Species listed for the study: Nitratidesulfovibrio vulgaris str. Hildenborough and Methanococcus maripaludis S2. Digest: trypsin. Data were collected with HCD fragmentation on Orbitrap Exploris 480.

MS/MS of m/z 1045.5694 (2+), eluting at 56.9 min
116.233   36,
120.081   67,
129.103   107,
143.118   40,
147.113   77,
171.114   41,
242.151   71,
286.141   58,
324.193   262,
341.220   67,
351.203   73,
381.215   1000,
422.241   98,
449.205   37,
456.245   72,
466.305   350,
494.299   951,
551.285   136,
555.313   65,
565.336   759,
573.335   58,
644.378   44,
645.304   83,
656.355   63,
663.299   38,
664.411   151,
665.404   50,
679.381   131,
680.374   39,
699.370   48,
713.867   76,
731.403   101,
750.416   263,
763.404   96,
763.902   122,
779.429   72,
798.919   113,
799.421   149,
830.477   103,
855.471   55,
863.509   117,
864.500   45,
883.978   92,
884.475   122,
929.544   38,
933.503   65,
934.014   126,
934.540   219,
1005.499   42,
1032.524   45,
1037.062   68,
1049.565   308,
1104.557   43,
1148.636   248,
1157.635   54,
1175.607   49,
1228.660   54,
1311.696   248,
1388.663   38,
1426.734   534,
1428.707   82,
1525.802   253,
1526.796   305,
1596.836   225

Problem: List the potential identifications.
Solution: (-17.03)-QIVGLAVDYVDAIAKEAGFK
Estimated confidence: very high
Also possible: none in contention

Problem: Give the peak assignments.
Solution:
imm F: 120.08
y1-H2O: 129.10
internal GL-CO: 143.12
y1: 147.11
internal GL: 171.11
internal GLA: 242.15
internal AVD: 286.14
b3: 324.19
internal VGLA: 341.22
y3: 351.20
b4: 381.22
y4: 422.24
internal AVDY: 449.21
a5: 466.31
b5: 494.30
y5: 551.29
b6: 565.34
y12^2: 656.36
b7: 664.41
y6: 679.38
y13^2: 713.87
y7: 750.42
y14^2: 763.40
y14^2 iso1: 763.90
b8: 779.43
y15^2: 798.92
y15^2 iso1: 799.42
y16^2: 855.47
y8: 863.51
y17^2: 883.98
y17^2 iso1: 884.48
y18^2: 933.50
y9: 934.54
precursor-NH3^2: 1037.06
y10: 1049.57
y11: 1148.64
y12: 1311.70
y13: 1426.73
y14: 1525.80
y14 iso1: 1526.80
y15: 1596.84

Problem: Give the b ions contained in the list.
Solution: b3, b4, b5, b6, b7 and b8.

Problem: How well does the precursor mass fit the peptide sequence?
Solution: The calculated value is m/z 1045.5621, and the resulting error is +7.0 ppm.

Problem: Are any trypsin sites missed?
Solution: The count is 1, after K15.